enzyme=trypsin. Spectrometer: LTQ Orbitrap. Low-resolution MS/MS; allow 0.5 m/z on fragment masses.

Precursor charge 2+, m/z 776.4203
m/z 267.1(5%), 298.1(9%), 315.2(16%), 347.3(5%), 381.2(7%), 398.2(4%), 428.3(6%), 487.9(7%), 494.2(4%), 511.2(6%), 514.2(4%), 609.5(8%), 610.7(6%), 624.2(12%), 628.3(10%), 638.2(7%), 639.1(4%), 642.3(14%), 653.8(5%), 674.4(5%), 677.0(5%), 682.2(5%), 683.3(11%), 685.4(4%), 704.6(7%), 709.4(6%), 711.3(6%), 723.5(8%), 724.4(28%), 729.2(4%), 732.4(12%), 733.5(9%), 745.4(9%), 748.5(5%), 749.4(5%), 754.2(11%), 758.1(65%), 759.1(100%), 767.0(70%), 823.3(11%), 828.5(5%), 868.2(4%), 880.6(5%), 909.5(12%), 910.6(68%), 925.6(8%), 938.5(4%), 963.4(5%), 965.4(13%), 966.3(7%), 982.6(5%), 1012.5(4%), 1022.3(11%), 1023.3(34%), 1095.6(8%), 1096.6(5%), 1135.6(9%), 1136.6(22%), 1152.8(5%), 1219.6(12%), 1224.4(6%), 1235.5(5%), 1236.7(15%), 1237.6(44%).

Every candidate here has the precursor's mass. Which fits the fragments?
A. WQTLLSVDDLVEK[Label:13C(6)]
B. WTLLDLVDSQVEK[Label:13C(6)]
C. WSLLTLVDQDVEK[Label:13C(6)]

Option A: WQTLLSVDDLVEK[Label:13C(6)]. Matched b and y ions per candidate: 14 for A, 4 for B and 3 for C.

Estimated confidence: secure
Fragment annotation: precursor-H2O++ at 767.0 | y8 at 910.6 | y11 at 1237.6 | y9 at 1023.3 | y6 at 724.4 | y10 at 1136.6 | b2 at 315.2 | b5 at 642.3 | b5-H2O at 624.2 | y11-H2O at 1219.6 | y7 at 823.3 | y12++ at 683.3 | b2-NH3 at 298.1 | y3 at 381.2 | b4-H2O at 511.2 | b6-H2O at 711.3 | b7 at 828.5 | y4 at 494.2 | b3-H2O at 398.2